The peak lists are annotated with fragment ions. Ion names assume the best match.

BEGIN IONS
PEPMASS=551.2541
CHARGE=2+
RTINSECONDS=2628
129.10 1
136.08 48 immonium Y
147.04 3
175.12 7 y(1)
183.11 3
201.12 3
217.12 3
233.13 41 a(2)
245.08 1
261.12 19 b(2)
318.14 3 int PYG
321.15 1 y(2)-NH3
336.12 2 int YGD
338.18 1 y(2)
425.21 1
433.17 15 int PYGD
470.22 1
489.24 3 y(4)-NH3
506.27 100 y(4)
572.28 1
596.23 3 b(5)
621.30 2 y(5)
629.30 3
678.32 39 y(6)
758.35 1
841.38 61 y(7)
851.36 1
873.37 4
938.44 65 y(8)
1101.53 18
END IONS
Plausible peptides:
- YPYGDPAYR (high)
Chemical formula: C52H68N12O15
Mass error: +0.9 ppm
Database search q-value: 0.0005
Organism: Homo sapiens
Stretches of unproven order: P6-A7
Further peaks fit a co-eluting peptide: EVDEGFYSR/2 at m/z 551.25, with 425.21 is y(3), 572.28 is y(4), 629.30 is y(5), 758.35 is y(6), 873.37 is y(7)

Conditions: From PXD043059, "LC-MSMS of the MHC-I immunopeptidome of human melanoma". The sample was obtained from Homo sapiens. Experimental condition: extract: MHC class I immunoprecipitated peptides. Data were acquired on peptides that had not been treated with a protease. Acquired on orbitrap.